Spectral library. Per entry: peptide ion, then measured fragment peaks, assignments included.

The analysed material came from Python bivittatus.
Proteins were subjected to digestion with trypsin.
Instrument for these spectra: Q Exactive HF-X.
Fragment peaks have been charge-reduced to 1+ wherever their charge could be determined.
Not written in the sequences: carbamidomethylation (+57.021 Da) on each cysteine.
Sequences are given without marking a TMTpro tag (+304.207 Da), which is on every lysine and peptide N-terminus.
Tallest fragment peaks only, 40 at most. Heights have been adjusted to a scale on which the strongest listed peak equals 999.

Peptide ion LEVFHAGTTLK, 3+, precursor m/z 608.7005
110.072; 999 [immonium H]
120.081; 262 [immonium F]
136.076; 99
175.119; 89
209.103; 51 [internal HA]
230.170; 130
233.180; 58
285.135; 38 [internal FH]
288.203; 73
303.145; 46
305.215; 187 [whole tag]
323.225; 229
388.288; 71
404.283; 64
418.299; 98 [b1+]
451.320; 407 [y1+]
452.281; 60
465.772; 61 [b5++]
518.327; 43
547.342; 251 [b2+]
564.404; 137 [y2+]
646.413; 370 [b3+]
665.452; 107 [y3+]
765.483; 55 [a4+]
766.490; 123
793.479; 574 [b4+]
823.522; 209 [y5+]
894.560; 69 [y6+]
895.562; 80
931.540; 119
1001.573; 65 [b6+]
1031.618; 42 [y7+]
1056.664; 162
1058.596; 63 [b7+]
1061.681; 287
1141.633; 58 [b8-H2O+]
1216.798; 392
1225.674; 39
1522.874; 52
1668.967; 49
How sure: 0.99

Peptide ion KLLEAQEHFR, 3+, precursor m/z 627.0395
110.072; 461 [immonium H]
136.076; 138
173.092; 78
175.087; 107
175.119; 303 [y1+]
230.170; 232
233.180; 140
246.156; 75
253.093; 81
305.214; 152 [whole tag]
313.103; 76
323.225; 448
442.274; 79
451.320; 228
459.247; 143 [y3+]
566.347; 69
737.516; 122 [b1+]
787.384; 153 [y6+]
850.601; 77 [b2+]
916.428; 76 [y7+]
934.536; 69
1029.511; 76 [y8+]
1069.644; 75
1094.671; 88
1104.640; 135
1142.594; 156 [y9+]
1281.800; 92
1385.750; 69
1420.867; 98 [b7+]
1540.803; 94
1556.831; 83
1558.824; 486
1564.853; 88
1565.850; 210
1568.863; 316
1596.861; 64
1717.961; 604
1722.976; 999
2166.216; 68
2183.243; 169
How sure: 0.99